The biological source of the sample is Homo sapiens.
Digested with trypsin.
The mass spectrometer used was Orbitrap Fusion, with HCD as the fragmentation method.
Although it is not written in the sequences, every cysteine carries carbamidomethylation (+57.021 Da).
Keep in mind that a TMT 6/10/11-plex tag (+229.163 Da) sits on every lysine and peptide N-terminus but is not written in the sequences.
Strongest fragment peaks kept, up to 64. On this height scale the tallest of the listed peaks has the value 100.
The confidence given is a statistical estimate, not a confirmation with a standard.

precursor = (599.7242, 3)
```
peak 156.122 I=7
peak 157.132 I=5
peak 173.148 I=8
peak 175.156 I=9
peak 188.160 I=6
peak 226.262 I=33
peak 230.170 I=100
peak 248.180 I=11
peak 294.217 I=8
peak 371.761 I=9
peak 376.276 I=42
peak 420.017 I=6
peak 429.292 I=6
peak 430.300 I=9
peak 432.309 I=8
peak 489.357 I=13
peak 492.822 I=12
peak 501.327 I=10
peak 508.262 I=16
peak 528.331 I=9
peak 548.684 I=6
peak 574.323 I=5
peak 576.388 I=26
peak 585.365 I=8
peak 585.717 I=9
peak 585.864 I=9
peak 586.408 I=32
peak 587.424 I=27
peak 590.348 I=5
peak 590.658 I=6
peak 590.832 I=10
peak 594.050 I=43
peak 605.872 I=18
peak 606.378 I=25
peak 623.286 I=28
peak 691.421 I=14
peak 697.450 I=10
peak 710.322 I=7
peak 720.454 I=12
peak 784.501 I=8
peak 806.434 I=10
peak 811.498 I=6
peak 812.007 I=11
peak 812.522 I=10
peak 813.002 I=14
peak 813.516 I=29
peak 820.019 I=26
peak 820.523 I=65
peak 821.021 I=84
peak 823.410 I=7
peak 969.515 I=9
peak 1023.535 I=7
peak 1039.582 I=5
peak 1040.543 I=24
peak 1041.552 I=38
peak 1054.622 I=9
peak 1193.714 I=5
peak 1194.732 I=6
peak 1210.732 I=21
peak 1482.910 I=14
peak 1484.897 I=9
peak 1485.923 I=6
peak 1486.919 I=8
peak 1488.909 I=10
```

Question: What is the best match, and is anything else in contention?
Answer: KPELERPIK
ID confidence: 99%
Not ruled out: none close

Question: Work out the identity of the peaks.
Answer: 376.276 -> y_1+ | 489.357 -> y_2+ | 586.408 -> y_3+ | 371.761 -> y_4++ | 492.822 -> y_6++ | 1210.732 -> y_8+ | 605.872 -> y_8++ | 587.424 -> b_1+ | 294.217 -> b_1++ | 813.516 -> b_3+ | 528.331 -> b_5++ | 606.378 -> b_6++ | 1193.714 -> y_8-NH3+ | 1194.732 -> b_6-NH3+ | 594.050 -> precursor-NH3+++ | 230.170 -> intact tag

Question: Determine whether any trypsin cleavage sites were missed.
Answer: No site was missed.

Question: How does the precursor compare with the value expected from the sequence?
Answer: m/z calculated: 599.7237. Resulting error: +0.9 ppm.